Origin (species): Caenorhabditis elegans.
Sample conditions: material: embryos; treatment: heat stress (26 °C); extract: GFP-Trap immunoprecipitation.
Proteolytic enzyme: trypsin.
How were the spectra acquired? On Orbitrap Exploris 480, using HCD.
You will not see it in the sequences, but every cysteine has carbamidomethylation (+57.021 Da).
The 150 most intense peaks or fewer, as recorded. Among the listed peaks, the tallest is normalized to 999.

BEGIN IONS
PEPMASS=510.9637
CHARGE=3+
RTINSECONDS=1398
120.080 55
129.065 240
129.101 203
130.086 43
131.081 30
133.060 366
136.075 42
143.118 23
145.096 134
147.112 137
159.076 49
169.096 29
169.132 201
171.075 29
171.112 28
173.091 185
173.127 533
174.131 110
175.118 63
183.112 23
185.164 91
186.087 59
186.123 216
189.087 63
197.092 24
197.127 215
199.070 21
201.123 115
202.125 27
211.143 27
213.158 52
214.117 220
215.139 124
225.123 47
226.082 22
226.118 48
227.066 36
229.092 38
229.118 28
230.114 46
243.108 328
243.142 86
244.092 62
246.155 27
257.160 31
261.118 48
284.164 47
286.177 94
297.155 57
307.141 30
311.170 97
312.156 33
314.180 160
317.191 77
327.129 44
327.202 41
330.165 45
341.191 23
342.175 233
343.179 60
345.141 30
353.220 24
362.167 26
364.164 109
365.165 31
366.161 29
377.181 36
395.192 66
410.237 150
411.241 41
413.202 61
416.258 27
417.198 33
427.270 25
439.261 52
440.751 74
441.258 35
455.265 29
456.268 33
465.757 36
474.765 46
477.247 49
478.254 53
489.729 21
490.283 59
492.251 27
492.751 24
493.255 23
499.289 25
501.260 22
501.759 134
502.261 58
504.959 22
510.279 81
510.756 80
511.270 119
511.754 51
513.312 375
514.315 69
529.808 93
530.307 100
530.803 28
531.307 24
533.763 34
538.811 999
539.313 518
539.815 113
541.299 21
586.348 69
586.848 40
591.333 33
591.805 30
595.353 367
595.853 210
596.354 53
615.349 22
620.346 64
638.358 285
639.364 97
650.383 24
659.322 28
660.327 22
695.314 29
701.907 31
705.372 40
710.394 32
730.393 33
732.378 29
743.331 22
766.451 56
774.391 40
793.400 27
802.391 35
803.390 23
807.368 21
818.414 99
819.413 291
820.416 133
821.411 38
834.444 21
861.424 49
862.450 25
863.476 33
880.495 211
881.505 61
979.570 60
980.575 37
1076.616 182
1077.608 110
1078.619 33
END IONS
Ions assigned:
147.112  y1
341.191  y3
638.358  y6
766.451  y7
880.495  y8
440.751  y8^2+
979.570  y9
490.283  y9^2+
1076.616  y10
538.811  y10^2+
595.353  y11^2+
701.907  y13^2+
129.065  b2
243.108  b3
342.175  b4
129.101  y1-H2O
130.086  y1-NH3
620.346  y6-H2O
311.170  y6-NH3^2+
863.476  y8-NH3
529.808  y10-H2O^2+
586.348  y11-H2O^2+
226.082  b3-NH3
615.349  b13-H2O^2+
314.180  a4
504.959  prec-H2O^3+
327.202  internal NVI
439.261  internal PVNK
492.251  internal PSLGH
343.179  b4 13C
530.307  y10-H2O^2+ 13C
530.803  y10-H2O^2+ 13C2
531.307  y10-H2O^2+ 13C3
539.313  y10^2+ 13C
539.815  y10^2+ 13C2
586.848  y11-H2O^2+ 13C
595.853  y11^2+ 13C
596.354  y11^2+ 13C2
639.364  y6 13C
881.505  y8 13C
980.575  y9 13C
Proposed peptide: GANVIPVNKPSLGHK
Conf.: 0.99
Modifications: none
Formula: C68H115N21O19
Calculated mass: 1529.8678 Da
Mass error: +1.0 ppm
Bonds covered: 10 of 14
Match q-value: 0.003
Taxon: Caenorhabditis elegans
Precursor neutral mass: 1529.869 Da
Specificity: one end was not made by the enzyme